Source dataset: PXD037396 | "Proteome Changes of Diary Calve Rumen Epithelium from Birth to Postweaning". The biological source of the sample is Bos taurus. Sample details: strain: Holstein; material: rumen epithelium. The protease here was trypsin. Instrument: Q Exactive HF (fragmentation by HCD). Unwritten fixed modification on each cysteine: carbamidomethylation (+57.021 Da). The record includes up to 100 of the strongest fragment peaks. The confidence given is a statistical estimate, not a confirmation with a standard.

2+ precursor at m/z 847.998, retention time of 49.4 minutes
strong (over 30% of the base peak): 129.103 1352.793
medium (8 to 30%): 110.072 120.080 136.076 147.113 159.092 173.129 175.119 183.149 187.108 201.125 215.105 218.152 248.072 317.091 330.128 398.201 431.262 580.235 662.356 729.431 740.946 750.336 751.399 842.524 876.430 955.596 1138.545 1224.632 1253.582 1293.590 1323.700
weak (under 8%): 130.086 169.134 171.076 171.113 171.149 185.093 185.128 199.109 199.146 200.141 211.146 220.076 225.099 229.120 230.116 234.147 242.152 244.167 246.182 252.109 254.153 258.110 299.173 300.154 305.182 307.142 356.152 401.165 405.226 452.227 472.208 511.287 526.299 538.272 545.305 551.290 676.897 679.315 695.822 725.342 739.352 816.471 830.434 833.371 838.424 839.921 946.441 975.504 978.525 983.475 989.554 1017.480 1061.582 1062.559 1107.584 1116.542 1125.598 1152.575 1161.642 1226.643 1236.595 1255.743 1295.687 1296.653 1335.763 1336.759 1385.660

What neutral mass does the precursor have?
Neutral mass = 2 × (m/z − 1.00728) = 1693.981 Da.

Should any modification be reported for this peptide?
Negative.

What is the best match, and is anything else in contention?
1. DVKPSNVLINALGQVK: confident

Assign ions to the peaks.
129.10 [y1-H2O], 1352.79 [y13], 187.11 [a2], 147.11 [y1], 955.60 [y9], 729.43 [y7], 740.95 [y14^2+], 842.52 [y8], 431.26 [y4], 215.11 [b2], 511.29 [int. PSNVL], 130.09 [y1-NH3], 246.18 [y2], 1255.74 [y12], 1336.76 [y13-NH3 M+1], 1335.76 [y13-NH3], 676.90 [y13^2+], 299.17 [int. INA], 242.15 [int. ALG]

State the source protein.
Dual specificity mitogen-activated protein kinase kinase 6 (MAP2K6, Q5E9X2), residues 179 to 194.